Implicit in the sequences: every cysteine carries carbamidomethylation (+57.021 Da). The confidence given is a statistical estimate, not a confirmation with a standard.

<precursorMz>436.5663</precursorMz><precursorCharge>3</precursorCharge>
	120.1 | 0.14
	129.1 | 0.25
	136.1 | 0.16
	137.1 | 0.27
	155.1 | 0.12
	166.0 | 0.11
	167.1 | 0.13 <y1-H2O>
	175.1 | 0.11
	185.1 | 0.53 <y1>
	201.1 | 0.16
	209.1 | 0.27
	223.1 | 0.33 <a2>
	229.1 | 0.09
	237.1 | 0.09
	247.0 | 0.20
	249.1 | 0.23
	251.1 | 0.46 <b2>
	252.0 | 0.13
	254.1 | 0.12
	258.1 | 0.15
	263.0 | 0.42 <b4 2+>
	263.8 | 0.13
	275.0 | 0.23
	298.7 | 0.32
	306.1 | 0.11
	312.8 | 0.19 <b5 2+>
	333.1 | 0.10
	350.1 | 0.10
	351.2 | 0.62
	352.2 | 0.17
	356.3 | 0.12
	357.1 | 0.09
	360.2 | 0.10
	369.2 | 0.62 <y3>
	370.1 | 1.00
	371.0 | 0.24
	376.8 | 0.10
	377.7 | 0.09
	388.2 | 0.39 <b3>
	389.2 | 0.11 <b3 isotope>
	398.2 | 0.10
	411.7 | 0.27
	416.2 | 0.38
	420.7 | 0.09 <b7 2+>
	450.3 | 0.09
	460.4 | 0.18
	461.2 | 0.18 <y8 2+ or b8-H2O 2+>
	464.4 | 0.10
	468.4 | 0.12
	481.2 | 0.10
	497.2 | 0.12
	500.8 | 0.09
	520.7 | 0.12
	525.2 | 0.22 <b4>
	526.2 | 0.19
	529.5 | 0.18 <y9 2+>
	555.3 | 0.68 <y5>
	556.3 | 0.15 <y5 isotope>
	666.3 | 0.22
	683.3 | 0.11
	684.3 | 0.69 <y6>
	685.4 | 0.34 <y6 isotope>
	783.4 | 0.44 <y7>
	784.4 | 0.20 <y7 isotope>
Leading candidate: HIHHVESVPSR[Label:13C(6)15N(4)]
ID confidence: secure
Other possibilities: nothing close
Explained intensity: 43%; Cleavages seen: 8 of 10; Protein: E3 ubiquitin-protein ligase CBL-B (CBLB, Q13191); Position in protein: 574-584; Precursor neutral mass: 1306.677 Da

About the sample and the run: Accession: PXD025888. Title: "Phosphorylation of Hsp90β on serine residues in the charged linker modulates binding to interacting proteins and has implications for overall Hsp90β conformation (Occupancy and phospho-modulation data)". The sample was prepared from Homo sapiens. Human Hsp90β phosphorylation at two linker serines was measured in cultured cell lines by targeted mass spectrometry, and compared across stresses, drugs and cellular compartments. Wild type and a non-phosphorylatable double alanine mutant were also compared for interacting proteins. Run on Orbitrap Fusion. Fragment masses are of low resolution, good to about 0.5 m/z.